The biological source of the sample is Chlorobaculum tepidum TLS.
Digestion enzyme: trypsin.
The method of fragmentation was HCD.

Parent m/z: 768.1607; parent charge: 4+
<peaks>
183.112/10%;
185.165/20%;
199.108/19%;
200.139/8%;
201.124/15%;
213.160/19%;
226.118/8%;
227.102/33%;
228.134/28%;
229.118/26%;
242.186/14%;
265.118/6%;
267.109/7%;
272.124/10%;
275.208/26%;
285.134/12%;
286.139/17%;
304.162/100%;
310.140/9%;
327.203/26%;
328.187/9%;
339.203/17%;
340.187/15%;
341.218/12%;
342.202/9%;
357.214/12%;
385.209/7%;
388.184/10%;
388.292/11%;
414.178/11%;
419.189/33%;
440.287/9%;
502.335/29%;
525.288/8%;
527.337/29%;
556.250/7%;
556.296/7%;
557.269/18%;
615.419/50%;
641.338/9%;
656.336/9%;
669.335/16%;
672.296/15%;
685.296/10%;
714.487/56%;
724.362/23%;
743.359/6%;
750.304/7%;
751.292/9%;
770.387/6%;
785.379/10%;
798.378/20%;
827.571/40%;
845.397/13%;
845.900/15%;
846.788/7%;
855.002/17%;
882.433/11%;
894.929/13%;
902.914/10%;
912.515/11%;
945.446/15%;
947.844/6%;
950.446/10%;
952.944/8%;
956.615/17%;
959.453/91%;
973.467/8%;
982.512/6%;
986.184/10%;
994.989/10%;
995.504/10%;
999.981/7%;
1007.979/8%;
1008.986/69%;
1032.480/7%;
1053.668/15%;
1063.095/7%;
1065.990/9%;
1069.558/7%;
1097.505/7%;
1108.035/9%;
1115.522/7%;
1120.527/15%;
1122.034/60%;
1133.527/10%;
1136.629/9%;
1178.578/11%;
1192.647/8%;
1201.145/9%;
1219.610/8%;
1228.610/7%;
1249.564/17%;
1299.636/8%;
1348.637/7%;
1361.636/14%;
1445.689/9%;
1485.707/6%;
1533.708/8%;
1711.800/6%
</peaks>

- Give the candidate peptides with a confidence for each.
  {"IDGVFHEFSTIDGVREDVPEIVLNLKK": 0.99}

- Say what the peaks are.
  185.165 internal IV-28, 199.108 internal PE-28, 200.139 internal LN-28, 201.124 a2, 213.160 internal IV, 227.102 internal PE, 228.134 internal LN, 229.118 b2, 242.186 internal LK, 267.109 internal HE, 272.124 internal DGV, 275.208 y2, 285.134 internal FH, 286.139 b3, 327.203 internal VLN, 340.187 internal PEI, 341.218 internal LNL, 342.202 internal EIV, 357.214 a4, 385.209 b4, 388.292 y3, 414.178 internal FHE, 440.287 internal IVLN, 502.335 y4, 527.337 y9^2, 615.419 y5, 641.338 a6, 669.335 b6, 714.487 y6, 770.387 a7, 798.378 b7, 827.571 y7, 846.788 y22^3, 855.002 y15^2, 912.515 y16^2, 945.446 b8, 947.844 y25^3, 950.446 b17-18^2, 956.615 y8, 959.453 b17^2, 986.184 y26^3, 999.981 b18-18^2, 1008.986 b18^2, 1032.480 b9, 1053.668 y9, 1063.095 y19^2, 1115.522 b10-18, 1122.034 b20^2, 1133.527 b10, 1136.629 y20^2, 1178.578 b21^2, 1192.647 y21-17^2, 1201.145 y21^2, 1228.610 b11-18, 1361.636 b12